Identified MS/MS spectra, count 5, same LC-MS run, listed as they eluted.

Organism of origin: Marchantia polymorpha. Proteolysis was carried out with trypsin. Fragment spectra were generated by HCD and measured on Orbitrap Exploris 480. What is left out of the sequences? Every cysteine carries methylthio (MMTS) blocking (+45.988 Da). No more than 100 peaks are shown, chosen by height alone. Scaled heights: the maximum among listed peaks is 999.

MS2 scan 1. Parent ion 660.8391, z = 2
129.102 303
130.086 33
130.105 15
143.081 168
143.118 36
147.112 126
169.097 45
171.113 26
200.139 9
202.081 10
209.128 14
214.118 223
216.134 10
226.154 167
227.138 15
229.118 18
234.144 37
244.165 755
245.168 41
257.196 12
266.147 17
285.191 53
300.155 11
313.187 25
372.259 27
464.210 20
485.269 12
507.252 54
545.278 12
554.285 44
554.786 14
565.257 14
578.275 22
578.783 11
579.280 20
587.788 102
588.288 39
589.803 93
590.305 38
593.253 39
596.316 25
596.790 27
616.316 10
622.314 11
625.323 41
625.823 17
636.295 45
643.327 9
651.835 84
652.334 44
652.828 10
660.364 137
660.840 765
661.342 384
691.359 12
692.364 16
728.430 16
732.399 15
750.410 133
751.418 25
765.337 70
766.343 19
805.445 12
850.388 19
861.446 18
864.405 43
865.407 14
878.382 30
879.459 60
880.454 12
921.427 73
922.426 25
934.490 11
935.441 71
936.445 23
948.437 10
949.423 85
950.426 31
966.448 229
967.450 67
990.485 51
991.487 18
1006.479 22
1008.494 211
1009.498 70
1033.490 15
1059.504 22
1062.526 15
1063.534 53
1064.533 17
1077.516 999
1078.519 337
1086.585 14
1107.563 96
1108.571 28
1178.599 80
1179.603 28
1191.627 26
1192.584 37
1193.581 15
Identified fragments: [(147.11, "y1"), (244.17, "y2"), (372.26, "y3"), (728.43, "y7"), (879.46, "y8"), (1008.49, "y9"), (1107.56, "y10"), (554.29, "y10^2"), (1178.60, "y11"), (589.80, "y11^2"), (625.32, "y12^2"), (143.08, "b2"), (214.12, "b3"), (313.19, "b4"), (593.25, "b6"), (878.38, "b9"), (949.42, "b10"), (1077.52, "b11"), (587.79, "b12^2"), (129.10, "y1-18"), (130.09, "y1-17"), (226.15, "y2-18"), (227.14, "y2-17"), (861.45, "y8-18"), (990.49, "y9-18"), (545.28, "y10-18^2"), (616.32, "y12-18^2"), (1059.50, "b11-18"), (285.19, "a4"), (565.26, "a6"), (850.39, "a9"), (921.43, "a10"), (651.84, "prec-18^2"), (660.84, "prec^2"), (143.12, "internal AV-28"), (171.11, "internal AV"), (200.14, "internal AK"), (229.12, "internal VE"), (300.16, "internal AVE"), (485.27, "internal PSTAK"), (130.11, "y1-18 iso1"), (245.17, "y2 iso1"), (554.79, "y10^2 iso1"), (588.29, "b12^2 iso1"), (590.31, "y11^2 iso1"), (625.82, "y12^2 iso1"), (652.33, "prec-18^2 iso1"), (661.34, "prec^2 iso1"), (880.45, "y8 iso1"), (922.43, "a10 iso1"), (950.43, "b10 iso1"), (991.49, "y9-18 iso1"), (1009.50, "y9 iso1"), (1078.52, "b11 iso1"), (1108.57, "y10 iso1"), (1179.60, "y11 iso1")]
What it could be:
1) AAAVEEPSTAKPK + a sodium ion in place of a proton (+21.982 Da) (site open) | 90%

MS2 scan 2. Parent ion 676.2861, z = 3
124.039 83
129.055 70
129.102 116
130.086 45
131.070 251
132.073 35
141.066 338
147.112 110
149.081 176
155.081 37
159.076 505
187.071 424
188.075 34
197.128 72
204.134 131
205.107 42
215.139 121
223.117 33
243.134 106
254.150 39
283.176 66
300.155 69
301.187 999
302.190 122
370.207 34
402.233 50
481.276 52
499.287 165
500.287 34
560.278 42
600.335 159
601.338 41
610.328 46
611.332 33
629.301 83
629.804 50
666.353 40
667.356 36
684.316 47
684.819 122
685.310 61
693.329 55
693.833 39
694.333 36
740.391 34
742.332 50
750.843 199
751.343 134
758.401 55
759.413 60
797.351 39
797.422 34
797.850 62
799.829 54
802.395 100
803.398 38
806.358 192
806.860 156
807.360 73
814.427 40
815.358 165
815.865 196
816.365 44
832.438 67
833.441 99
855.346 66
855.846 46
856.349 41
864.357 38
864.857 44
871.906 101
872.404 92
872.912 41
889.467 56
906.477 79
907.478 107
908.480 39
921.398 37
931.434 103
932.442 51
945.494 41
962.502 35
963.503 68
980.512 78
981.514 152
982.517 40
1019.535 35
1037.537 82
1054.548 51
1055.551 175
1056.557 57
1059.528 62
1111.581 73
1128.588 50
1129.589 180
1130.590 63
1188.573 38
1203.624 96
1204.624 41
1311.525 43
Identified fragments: [(147.11, "y1"), (204.13, "y2"), (301.19, "y3"), (402.23, "y4"), (499.29, "y5"), (600.34, "y6"), (802.40, "y8"), (931.43, "y9"), (1059.53, "y10"), (1188.57, "y11"), (799.83, "y14^2"), (864.36, "y15^2"), (187.07, "b2"), (300.16, "b3"), (129.10, "y1-18"), (130.09, "y1-17"), (283.18, "y3-18"), (481.28, "y5-18"), (629.30, "y12-98^2"), (693.33, "y13-98^2"), (750.84, "y14-98^2"), (815.36, "y15-98^2"), (855.35, "y15-18^2"), (871.91, "y16-98^2"), (159.08, "a2"), (155.08, "internal PG"), (215.14, "internal EI-28"), (243.13, "internal EI"), (188.08, "b2 iso1"), (302.19, "y3 iso1"), (500.29, "y5 iso1"), (601.34, "y6 iso1"), (629.80, "y12-98^2 iso1"), (693.83, "y13-98^2 iso1"), (694.33, "y13-98^2 iso2"), (751.34, "y14-98^2 iso1"), (803.40, "y8 iso1"), (815.87, "y15-98^2 iso1"), (816.37, "y15-98^2 iso2"), (855.85, "y15-18^2 iso1"), (856.35, "y15-18^2 iso2"), (864.86, "y15^2 iso1"), (872.40, "y16-98^2 iso1"), (872.91, "y16-98^2 iso2"), (932.44, "y9 iso1")]
What it could be:
1) GEIEDQS(ph)EKESDTPTPGK | 99%
Elemental formula: C79H128N21O39P
Error: -2.5 ppm
Explained intensity: 56%
Bond coverage: 13 of 17

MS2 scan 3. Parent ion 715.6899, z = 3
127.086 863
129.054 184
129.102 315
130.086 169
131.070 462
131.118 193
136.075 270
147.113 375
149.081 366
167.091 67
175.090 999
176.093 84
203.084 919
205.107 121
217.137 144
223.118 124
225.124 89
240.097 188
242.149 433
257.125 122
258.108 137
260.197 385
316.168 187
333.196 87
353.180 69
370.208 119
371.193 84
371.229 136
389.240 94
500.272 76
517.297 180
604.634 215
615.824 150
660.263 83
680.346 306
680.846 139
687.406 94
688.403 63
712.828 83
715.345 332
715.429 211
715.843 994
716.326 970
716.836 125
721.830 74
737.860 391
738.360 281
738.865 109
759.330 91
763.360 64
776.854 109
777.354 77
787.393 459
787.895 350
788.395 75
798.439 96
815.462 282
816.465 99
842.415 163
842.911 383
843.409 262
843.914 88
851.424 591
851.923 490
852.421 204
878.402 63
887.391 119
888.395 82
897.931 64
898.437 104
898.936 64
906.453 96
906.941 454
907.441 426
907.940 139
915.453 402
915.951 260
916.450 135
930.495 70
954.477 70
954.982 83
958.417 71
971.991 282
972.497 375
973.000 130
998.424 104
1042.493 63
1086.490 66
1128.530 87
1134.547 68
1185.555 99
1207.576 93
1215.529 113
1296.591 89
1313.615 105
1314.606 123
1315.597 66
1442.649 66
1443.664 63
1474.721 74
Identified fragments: [(147.11, "y1"), (260.20, "y2"), (389.24, "y3"), (517.30, "y4"), (687.41, "y6"), (815.46, "y7"), (930.50, "y8"), (615.82, "y11^2"), (680.35, "y12^2"), (1474.72, "y13"), (737.86, "y13^2"), (787.39, "y14^2"), (851.42, "y15^2"), (915.45, "y16^2"), (971.99, "y17^2"), (203.08, "b2"), (316.17, "b3"), (129.10, "y1-18"), (130.09, "y1-17"), (371.23, "y3-18"), (500.27, "y4-17"), (798.44, "y7-17"), (842.42, "y15-18^2"), (842.91, "y15-17^2"), (906.45, "y16-18^2"), (906.94, "y16-17^2"), (175.09, "a2"), (240.10, "internal QE-18"), (242.15, "internal LQ"), (257.13, "internal QQ"), (258.11, "internal QE"), (353.18, "internal QEL-18"), (370.21, "internal LQQ"), (371.19, "internal QEL"), (176.09, "a2 iso1"), (680.85, "y12^2 iso1"), (688.40, "y6 iso1"), (738.36, "y13^2 iso1"), (738.87, "y13^2 iso2"), (787.90, "y14^2 iso1"), (788.40, "y14^2 iso2"), (816.47, "y7 iso1"), (843.41, "y15-17^2 iso1"), (843.91, "y15-17^2 iso2"), (851.92, "y15^2 iso1"), (852.42, "y15^2 iso2"), (907.44, "y16-17^2 iso1"), (907.94, "y16-17^2 iso2"), (915.95, "y16^2 iso1"), (916.45, "y16^2 iso2"), (972.50, "y17^2 iso1"), (973.00, "y17^2 iso2")]
What it could be:
1) AMLQQVDEGSRN(deam)QAVQELK | 98%
Elemental formula: C88H149N27O33S
Error: -2.5 ppm
Explained intensity: 61%
Bond coverage: 14 of 18

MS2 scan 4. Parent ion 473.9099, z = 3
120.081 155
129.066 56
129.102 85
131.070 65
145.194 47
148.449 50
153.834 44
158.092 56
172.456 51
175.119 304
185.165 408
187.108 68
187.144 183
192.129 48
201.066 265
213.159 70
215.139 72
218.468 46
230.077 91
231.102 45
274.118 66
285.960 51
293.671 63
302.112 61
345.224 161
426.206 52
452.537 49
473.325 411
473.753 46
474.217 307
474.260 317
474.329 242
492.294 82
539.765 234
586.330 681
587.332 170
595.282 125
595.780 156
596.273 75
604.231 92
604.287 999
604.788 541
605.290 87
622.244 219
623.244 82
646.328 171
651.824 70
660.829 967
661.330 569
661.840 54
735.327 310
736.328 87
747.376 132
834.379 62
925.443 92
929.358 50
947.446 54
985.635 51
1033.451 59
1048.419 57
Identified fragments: [(175.12, "y1"), (586.33, "y5"), (293.67, "y5^2"), (426.21, "y8^2"), (539.77, "y10^2"), (604.29, "y11^2"), (660.83, "y12^2"), (213.16, "b2"), (158.09, "y1-17"), (947.45, "y9-17"), (595.28, "y11-18^2"), (651.82, "y12-18^2"), (185.17, "a2"), (129.07, "internal GA"), (587.33, "y5 iso1"), (595.78, "y11-18^2 iso1"), (604.79, "y11^2 iso1"), (605.29, "y11^2 iso2"), (661.33, "y12^2 iso1")]
What it could be:
1) VLENLGADPSNIR with a sodium ion in place of a proton (+21.982 Da) (unlocalised) | 90%

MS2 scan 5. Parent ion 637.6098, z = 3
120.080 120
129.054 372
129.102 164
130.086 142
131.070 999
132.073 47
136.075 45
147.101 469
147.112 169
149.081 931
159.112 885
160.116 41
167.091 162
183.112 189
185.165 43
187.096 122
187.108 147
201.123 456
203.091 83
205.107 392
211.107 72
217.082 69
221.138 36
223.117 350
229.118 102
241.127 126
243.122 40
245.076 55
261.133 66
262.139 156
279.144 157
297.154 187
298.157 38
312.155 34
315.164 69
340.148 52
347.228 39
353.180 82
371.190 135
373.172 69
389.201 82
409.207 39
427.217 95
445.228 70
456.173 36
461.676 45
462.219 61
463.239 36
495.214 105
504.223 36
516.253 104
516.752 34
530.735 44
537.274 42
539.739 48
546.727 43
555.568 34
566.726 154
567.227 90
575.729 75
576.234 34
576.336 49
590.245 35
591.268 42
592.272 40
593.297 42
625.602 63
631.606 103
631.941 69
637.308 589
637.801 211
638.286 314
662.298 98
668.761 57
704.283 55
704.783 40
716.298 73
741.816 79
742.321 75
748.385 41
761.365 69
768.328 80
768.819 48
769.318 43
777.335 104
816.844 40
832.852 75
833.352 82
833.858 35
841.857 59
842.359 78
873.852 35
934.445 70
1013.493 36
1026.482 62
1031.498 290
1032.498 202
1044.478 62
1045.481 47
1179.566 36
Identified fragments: [(147.11, "y1"), (262.14, "y2"), (462.22, "y4"), (662.30, "y6"), (761.37, "y7"), (741.82, "y14^2"), (777.34, "y15^2"), (841.86, "y16^2"), (229.12, "b2"), (129.10, "y1-18"), (130.09, "y1-17"), (373.17, "y3-18"), (546.73, "y10-18^2"), (590.25, "y11-18^2"), (768.33, "y15-18^2"), (768.82, "y15-17^2"), (832.85, "y16-18^2"), (211.11, "b2-18"), (340.15, "b3-18"), (201.12, "a2"), (631.61, "prec-18^3"), (631.94, "prec-18^3 iso1"), (742.32, "y14^2 iso1"), (769.32, "y15-17^2 iso1"), (833.35, "y16-18^2 iso1"), (833.86, "y16-18^2 iso2"), (842.36, "y16^2 iso1")]
What it could be:
1) EVEAGEVSPVDVAEAEDK plus a calcium ion in place of two protons (+37.947 Da), site not determined | 90%